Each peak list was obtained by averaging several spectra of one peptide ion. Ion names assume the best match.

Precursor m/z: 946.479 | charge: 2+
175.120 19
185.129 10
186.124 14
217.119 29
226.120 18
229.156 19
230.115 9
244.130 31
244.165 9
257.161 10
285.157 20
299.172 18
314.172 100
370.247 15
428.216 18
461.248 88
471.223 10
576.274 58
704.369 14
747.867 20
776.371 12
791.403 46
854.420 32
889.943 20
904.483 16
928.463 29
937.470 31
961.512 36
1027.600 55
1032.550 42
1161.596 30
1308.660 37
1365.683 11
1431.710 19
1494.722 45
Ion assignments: 175.120: y1 | 461.248: y4 | 576.274: y5 | 704.369: y6 | 791.403: y7 | 904.483: y8 | 961.512: y9 | 1032.550: y10 | 1161.596: y11 | 1308.660: y12 | 1494.722: y14 | 747.867: y14(2+) | 299.172: b4 | 1431.710: b15 | 937.470: parent-H2O(2+) | 230.115: internal-QT | 244.130: internal-KN[+0.9840] | 285.157: internal-AGVG
Peptide: VAAGVGEFEAGISKN[+0.9840]GQTR
Conf.: confident
Modified residues: deamidation on N15
Chemical formula: C80H130N24O29
Theoretical neutral mass: 1890.9436 Da
Bonds covered: 12 of 18
Order not fixed by the main ion series: V1-G4, G6-E7, G16-T18

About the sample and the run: Species: Escherichia coli. Fragmentation by HCD.